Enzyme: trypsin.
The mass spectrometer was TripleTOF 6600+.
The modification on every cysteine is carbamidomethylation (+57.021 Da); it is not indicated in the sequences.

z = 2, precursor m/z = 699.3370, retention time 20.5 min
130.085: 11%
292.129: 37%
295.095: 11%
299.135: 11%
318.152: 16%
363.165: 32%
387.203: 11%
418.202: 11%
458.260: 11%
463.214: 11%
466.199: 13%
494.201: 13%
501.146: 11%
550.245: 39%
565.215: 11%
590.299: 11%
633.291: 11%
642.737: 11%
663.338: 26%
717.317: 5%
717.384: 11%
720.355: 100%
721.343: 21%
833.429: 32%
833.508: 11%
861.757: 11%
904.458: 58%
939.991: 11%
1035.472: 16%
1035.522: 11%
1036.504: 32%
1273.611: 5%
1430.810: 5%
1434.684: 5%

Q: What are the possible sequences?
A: YGAAMALGISCAGR (99%)

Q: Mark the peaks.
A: b3 (292.129), b4 (363.165), internal AMAL (387.203), y4 (463.214), b5 (494.201), y5 (550.245), y7 (720.355), y8 (833.429), y9 (904.458), y10 (1035.522)

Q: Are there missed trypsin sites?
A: No.